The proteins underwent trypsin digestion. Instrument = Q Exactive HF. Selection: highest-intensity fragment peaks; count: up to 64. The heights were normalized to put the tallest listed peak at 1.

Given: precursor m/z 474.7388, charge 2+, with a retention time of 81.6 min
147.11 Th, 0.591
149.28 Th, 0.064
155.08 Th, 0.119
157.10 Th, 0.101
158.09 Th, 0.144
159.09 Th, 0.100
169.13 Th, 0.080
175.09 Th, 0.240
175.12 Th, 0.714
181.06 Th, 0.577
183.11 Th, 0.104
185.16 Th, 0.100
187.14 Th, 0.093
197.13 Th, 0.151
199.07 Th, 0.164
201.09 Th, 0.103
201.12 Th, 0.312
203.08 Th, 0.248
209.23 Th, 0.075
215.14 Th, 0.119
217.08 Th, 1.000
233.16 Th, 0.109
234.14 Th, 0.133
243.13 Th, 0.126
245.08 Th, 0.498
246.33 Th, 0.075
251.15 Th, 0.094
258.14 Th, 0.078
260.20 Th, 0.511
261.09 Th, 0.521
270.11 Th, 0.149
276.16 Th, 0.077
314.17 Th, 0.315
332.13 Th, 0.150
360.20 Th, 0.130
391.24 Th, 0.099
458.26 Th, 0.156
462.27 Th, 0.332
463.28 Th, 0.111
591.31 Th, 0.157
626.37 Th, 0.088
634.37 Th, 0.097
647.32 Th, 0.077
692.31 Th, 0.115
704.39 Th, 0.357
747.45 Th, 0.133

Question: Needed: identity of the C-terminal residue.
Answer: Lysine, written K.

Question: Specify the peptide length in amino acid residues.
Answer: Peptide length = 8 residues.

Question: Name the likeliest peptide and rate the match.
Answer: DEIEAMIK, confident, 99%

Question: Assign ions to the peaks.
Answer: 147.11 y1+, 260.20 y2+, 391.24 y3+, 462.27 y4+, 591.31 y5+, 704.39 y6+, 245.08 b2+, 217.08 a2+, 314.17 IEA internal, 332.13 EAM internal